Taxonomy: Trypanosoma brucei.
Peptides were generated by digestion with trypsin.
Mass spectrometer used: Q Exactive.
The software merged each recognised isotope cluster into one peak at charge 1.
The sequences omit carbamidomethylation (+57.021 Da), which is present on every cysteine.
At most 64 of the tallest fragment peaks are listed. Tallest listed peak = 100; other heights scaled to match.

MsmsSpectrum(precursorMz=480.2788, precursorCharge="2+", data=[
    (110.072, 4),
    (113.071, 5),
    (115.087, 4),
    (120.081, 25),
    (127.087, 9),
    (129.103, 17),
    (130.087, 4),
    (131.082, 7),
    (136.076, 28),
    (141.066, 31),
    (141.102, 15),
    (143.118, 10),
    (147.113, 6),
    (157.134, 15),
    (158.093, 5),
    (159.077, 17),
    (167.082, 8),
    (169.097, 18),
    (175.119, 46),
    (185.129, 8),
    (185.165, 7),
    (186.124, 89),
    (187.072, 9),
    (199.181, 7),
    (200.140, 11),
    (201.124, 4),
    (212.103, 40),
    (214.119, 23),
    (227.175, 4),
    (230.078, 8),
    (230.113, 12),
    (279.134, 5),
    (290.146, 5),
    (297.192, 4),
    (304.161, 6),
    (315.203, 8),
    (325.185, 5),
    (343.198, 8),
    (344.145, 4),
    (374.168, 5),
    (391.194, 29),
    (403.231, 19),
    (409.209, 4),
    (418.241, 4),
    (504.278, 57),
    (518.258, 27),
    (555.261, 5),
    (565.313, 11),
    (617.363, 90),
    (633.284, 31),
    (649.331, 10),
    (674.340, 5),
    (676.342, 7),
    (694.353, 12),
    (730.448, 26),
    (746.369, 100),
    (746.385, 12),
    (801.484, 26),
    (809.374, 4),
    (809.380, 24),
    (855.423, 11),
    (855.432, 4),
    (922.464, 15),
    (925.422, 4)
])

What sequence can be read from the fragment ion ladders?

Precursor: m/z 480.2788; charge: 2+; neutral mass: 958.543 Da.

y ions: C-terminus first, starting mass water plus a proton (19.018):
y1 175.119: +156.101 = R
y2 304.161: +129.042 = E
y3 391.194: +87.033 = S
y4 504.278: +113.084 = L/I
y5 617.363: +113.085 = L/I
y6 730.448: +113.085 = L/I
y7 801.484: +71.036 = A
How far from the last y ion to MH+? 158.07 = a gap that may be A + S, or G + T (this step gives no order)

From the N-terminus, the b series, with one proton (1.007) as its origin:
b2 159.077: +158.070 = a gap that may be A + S, or G + T (this step gives no order)
b3 230.113: +71.036 = A
b4 343.198: +113.085 = L/I

From these steps alone: <158.070>ALLLSER. Each L may be isoleucine.

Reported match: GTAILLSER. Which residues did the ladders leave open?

The gap of 158.070 is GT, calculated 158.069.
The whole peptide comes to 958.545 Da, against 958.543 measured.

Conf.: confident
Peak identities: 131.082: a2; 141.066: b2-H2O; 158.093: y1-NH3; 159.077: b2; 175.119: y1; 212.103: b3-H2O; 230.113: b3; 304.161: y2; 315.203: a4; 325.185: b4-H2O; 343.198: b4; 374.168: y3-NH3; 391.194: y3; 504.278: y4; 617.363: y5; 730.448: y6; 801.484: y7